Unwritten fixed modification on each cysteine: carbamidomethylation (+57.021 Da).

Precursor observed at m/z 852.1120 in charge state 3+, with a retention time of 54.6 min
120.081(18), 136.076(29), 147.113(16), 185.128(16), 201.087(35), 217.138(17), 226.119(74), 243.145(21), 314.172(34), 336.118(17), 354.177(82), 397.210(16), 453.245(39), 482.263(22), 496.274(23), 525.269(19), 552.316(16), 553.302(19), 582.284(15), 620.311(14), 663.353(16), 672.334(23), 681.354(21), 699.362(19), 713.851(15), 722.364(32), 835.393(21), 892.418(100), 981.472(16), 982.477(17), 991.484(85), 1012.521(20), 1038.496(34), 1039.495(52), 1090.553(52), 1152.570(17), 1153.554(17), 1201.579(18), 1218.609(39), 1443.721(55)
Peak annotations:
147.11	y1
525.27	y4
672.33	y5
835.39	y6
892.42	y7
991.48	y8
1090.55	y9
1218.61	y10
1443.72	y12
722.36	y12^2+
201.09	b2
314.17	b3
699.36	b7
1012.52	b10
1201.58	y10-NH3
713.85	y12-NH3^2+
582.28	b6-H2O
681.35	b7-H2O
185.13	internal-AL
226.12	internal-PQ
354.18	internal-PQQ
397.21	internal-AEVP
453.25	internal-VPQQ
552.32	internal-PQQVV
120.08	imm(F)
136.08	imm(Y)
First choice: EALAQSVLAEVPQQVVGYFNTYK (confident, 99%)
PTMs: none
Molecular formula: C117H180N28O36
Monoisotopic mass: 2553.3115 Da
Precursor error: +1.0 ppm
Matched intensity: 75%

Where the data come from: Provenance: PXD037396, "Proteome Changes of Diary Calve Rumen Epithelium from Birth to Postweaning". Sample: Bos taurus. Recorded for this sample: strain: Holstein; material: rumen epithelium. Proteins were subjected to digestion with trypsin. MS2 spectra: HCD, acquired on Q Exactive HF.